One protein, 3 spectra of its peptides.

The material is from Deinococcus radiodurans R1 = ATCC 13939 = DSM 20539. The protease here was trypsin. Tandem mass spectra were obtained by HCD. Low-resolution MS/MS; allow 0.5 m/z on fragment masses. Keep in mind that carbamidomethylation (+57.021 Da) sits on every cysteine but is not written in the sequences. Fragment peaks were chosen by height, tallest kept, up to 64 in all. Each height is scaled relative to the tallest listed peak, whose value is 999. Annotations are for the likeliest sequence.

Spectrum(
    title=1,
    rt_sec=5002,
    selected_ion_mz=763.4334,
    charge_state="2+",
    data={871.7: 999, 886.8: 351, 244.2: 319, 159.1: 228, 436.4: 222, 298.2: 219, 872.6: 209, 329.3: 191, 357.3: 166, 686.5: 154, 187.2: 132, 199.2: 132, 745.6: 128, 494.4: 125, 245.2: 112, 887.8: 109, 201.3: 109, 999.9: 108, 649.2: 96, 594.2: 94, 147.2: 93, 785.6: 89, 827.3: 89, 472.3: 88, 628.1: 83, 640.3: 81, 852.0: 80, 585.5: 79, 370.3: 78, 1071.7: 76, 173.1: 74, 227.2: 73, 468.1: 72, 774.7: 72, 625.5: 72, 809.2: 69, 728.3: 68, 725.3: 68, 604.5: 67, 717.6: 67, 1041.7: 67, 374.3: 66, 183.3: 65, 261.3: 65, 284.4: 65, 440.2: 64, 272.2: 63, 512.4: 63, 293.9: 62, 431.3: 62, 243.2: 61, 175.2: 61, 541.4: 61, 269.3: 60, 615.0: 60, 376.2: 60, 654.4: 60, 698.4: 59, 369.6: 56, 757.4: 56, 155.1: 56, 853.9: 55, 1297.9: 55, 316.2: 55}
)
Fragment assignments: 175.2 [y1 +R]; 472.3 [y4 +PLS]; 585.5 [y5 +L]; 686.5 [y6 +T]; 785.6 [y7 +V]; 886.8 [y8 +T]; 999.9 [y9 +L]; 649.2 [y12++ +PEA]; 159.1 [b2 +TG]; 640.3 [b7]; 244.2 [y2-H2O]; 357.3 [y3-H2O]; 887.8 [y8 13C]
Proposed peptides:
1. TGAPEALTVTLPLSR [99%]

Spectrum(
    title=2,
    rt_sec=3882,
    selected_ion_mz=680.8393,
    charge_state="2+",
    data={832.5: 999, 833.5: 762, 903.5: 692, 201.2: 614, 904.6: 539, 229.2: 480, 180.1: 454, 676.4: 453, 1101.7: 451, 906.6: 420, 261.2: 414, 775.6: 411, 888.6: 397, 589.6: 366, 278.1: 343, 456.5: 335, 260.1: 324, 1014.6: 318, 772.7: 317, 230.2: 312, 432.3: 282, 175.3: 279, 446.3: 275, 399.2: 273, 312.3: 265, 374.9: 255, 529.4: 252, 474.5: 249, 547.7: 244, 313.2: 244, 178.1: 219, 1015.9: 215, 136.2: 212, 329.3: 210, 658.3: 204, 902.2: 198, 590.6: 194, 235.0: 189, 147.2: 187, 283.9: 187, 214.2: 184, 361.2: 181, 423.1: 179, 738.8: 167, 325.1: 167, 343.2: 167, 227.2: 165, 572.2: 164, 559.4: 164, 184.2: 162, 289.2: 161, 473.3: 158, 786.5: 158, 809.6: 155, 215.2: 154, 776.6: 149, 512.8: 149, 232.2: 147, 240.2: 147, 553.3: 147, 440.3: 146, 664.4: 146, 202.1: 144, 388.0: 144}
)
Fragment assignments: 175.3 [y1 +R]; 232.2 [y2 +G]; 432.3 [y4 +LS]; 676.4 [y6 +ED]; 775.6 [y7 +V]; 832.5 [y8 +G]; 903.5 [y9 +A]; 229.2 [b2 +DL]; 529.4 [b5 +TQA]; 214.2 [y2-H2O]; 312.3 [b3-H2O]; 440.3 [b4-H2O]; 201.2 [a2]; 786.5 [a8]; 776.6 [y7 13C]
Proposed peptides:
1. DLTQAGVEDLSGR [99%]

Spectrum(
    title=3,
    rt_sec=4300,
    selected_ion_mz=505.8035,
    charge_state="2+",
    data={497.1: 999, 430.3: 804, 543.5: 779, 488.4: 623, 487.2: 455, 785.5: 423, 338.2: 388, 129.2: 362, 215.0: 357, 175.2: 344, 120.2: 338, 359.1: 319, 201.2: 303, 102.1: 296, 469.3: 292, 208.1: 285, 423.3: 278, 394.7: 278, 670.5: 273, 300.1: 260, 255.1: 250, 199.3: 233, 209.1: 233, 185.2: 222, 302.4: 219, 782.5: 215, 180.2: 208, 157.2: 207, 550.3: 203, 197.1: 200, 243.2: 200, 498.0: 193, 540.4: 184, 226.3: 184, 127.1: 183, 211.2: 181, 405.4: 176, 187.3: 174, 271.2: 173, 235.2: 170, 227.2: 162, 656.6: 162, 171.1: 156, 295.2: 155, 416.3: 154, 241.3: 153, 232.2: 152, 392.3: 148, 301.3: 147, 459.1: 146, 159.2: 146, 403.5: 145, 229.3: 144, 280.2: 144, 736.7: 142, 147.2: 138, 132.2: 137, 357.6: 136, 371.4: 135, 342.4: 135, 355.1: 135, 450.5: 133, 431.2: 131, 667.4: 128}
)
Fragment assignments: 175.2 [y1 +R]; 359.1 [y3 +AL]; 430.3 [y4 +A]; 543.5 [y5 +L]; 656.6 [y6 +L]; 785.5 [y7 +E]; 226.3 [b2 +QP]; 355.1 [b3 +E]; 157.2 [y1-H2O]; 271.2 [y2-NH3]; 208.1 [b2-H2O]; 338.2 [b3-NH3]; 497.1 [p-H2O++]; 431.2 [y4 13C]
Proposed peptides:
1. QPELLAALR [99%]

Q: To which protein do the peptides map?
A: McrB-related protein (DR_B0143, Q9RZI5).

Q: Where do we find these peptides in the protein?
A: QPELLAALR (28-36), DLTQAGVEDLSGR (632-644), TGAPEALTVTLPLSR (783-797).

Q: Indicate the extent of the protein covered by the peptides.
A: Together they cover 37 out of 969 residues (4%).